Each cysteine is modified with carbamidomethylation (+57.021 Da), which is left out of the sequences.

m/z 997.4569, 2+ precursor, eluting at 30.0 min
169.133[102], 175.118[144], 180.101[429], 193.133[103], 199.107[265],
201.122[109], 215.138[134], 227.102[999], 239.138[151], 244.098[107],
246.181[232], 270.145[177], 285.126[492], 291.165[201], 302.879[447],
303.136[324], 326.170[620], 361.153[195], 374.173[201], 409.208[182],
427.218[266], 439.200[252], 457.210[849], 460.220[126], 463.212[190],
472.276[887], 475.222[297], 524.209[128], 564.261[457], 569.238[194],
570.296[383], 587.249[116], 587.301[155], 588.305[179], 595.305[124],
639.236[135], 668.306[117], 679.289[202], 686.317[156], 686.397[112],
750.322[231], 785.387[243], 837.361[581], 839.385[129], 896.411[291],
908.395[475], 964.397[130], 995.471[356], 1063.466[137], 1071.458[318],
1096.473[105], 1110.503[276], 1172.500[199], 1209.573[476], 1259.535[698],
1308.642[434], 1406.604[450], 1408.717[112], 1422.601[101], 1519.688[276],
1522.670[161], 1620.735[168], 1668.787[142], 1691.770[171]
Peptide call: [Acetyl]-LM[Oxidation]ATLFSTYASADTGDSGK [80%]
Measured neutral mass: 1992.899 Da
Assigned peaks:
215.138 → int. TL
239.138 → b2-CH4SO
285.126 → b2-H2O
291.165 → y3
303.136 → b2
374.173 → b3
457.210 → b4-H2O
463.212 → y5
475.222 → b4
564.261 → y6
570.296 → b5-H2O
588.305 → b5
679.289 → y7
750.322 → y8
837.361 → y9
908.395 → y10
1071.458 → y11
1172.500 → y12
1259.535 → y13
1406.604 → y14
1519.688 → y15
1620.735 → y16
1691.770 → y17

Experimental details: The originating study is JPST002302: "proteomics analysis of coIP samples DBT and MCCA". The biological material was derived from Mus musculus. The enzyme used for digestion was trypsin. The measurements used Q Exactive as the mass spectrometer and HCD for fragmentation.